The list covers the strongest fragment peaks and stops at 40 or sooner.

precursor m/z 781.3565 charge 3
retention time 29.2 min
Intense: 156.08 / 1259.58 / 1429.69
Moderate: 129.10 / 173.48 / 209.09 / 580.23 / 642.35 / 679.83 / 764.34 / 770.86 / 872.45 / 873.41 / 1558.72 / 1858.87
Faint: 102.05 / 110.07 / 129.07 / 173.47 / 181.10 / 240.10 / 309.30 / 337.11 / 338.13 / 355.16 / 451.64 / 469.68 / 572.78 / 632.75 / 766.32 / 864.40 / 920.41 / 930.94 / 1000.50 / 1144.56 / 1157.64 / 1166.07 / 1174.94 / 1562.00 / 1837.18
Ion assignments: {"y1 +H": 156.08, "y5": 642.35, "y7 +TE": 872.45, "y8 +Q": 1000.50, "y10 +GS": 1144.56, "y10^2": 572.78, "y11 +D": 1259.58, "y12^2 +V": 679.83, "y13 +A": 1429.69, "y14 +E": 1558.72, "y16 +NW": 1858.87, "y14-H2O^2": 770.86, "y15-NH3^2": 864.40, "b2-H2O": 209.09, "b3-H2O": 338.13, "b5-H2O": 580.23, "b6-H2O": 766.32, "a1": 102.05, "PEQ internal": 355.16, "Imm-H": 110.07}
Candidate: EPEQNWEAVDGSQTETEKKH (secure)
Theoretical neutral mass: 2341.0458 Da | Mass error: +0.8 ppm | Intensity explained: 68% | Protein: Cation-independent mannose-6-phosphate receptor (IGF2R, P11717) | Location: 494-513 | Organism: Homo sapiens

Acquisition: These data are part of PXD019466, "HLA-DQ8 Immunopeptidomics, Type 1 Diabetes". The sample originates from Homo sapiens. Conditions of this sample: material: B lymphoblastoid cells (EBV-transformed), HLA-DQ8 immunopurified peptides; extract: anti-HLA-DQ immunoaffinity, acid elution. Which protease was used? None; the peptides were measured undigested. The spectra were recorded on Orbitrap Fusion.